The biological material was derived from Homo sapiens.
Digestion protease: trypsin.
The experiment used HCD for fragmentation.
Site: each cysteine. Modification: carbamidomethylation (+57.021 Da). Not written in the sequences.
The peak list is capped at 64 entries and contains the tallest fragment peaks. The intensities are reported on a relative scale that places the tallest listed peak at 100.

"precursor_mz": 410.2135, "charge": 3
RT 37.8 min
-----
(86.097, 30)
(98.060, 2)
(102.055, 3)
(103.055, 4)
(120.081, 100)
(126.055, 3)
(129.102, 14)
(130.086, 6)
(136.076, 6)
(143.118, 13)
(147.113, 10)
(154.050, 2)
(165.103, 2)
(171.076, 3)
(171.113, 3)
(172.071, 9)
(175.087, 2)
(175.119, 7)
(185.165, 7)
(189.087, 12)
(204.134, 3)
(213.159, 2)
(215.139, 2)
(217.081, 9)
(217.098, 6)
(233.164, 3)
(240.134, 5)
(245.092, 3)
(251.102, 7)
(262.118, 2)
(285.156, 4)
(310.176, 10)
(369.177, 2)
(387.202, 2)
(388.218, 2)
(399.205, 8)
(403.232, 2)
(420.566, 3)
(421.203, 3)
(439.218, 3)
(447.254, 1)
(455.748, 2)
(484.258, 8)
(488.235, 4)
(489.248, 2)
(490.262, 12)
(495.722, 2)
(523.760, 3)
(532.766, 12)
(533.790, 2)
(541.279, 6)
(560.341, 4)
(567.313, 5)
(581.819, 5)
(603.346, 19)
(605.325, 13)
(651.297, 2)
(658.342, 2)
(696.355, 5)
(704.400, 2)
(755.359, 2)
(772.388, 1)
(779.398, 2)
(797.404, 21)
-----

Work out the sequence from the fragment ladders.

The precursor is at m/z 410.2135, its charge is 3+, and its neutral mass is 1227.619 Da.

y ladder, read from the C-terminal end, beginning with water plus a proton (19.018):
y1 147.113: +128.095 = K
y2 310.176: +163.063 = Y
y3 439.218: +129.042 = E
y4 567.313: +128.095 = K
y5 696.355: +129.042 = E
y6 797.404: +101.049 = T
Final y -> MH+: 431.22 = a stretch of undetermined residues

Putting the steps together: [gap 431.22]TEKEYK. This is not a full sequence.

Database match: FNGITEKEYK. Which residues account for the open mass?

431.22 = FNGI (calculated 431.217)
The peptide's calculated mass is 1227.614 Da.

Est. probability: 0.99
Fragment annotation:
- 86.097: imm L/I
- 102.055: imm E
- 120.081: imm F
- 129.102: y1-H2O
- 130.086: y1-NH3
- 136.076: imm Y
- 143.118: int GI-CO
- 147.113: y1
- 171.113: int GI
- 172.071: int NG
- 215.139: int IT
- 245.092: b2-NH3
- 262.118: b2
- 285.156: int NGI
- 310.176: y2
- 399.205: y6(2+)
- 421.203: y3-H2O
- 439.218: y3
- 455.748: y7(2+)
- 484.258: y8(2+)
- 488.235: int TEKE
- 541.279: y9(2+)
- 567.313: y4
- 696.355: y5
- 779.398: y6-H2O
- 797.404: y6